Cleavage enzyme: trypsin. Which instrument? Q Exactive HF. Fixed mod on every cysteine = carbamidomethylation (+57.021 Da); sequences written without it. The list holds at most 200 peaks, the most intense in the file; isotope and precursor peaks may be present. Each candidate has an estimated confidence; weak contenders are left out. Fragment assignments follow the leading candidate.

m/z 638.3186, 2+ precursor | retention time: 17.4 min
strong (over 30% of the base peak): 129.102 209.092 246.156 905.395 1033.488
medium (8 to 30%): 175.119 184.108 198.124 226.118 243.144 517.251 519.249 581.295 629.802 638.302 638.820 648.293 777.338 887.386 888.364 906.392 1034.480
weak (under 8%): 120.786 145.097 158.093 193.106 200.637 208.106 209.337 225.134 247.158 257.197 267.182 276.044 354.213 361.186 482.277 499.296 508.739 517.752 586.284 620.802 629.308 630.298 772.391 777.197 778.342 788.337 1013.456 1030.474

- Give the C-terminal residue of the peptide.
  R, that is, arginine.

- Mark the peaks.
  - 246.16: y2
- 905.40: y8
- 1033.49: y9
- 226.12: b2-NH3
- 777.34: y7
- 629.80: prec-NH3(2+)
- 888.36: y8-NH3
- 243.14: b2
- 648.29: y6
- 175.12: y1
- 517.25: y9(2+)
- 906.39: y8 M+1
- 519.25: y5
- 887.39: y8-H2O
- 581.30: y10(2+)
- 1030.47: b9
- 225.13: b2-H2O
- 499.30: b4
- 630.30: prec-NH3(2+) M+1
- 482.28: b4-NH3
- 517.75: y9(2+) M+1
- 354.21: b3-NH3
- 361.19: y3
- 1013.46: b9-NH3
- 629.31: prec-H2O(2+)
- 257.20: int(KK)
- 247.16: y2 M+1
- 508.74: y9-NH3(2+)
- 778.34: y7 M+1
- 158.09: y1-NH3

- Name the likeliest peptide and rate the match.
  NKKQEESADAR
Certainty: 99%

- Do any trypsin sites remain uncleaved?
  Number missed: 2, directly after K2 and K3.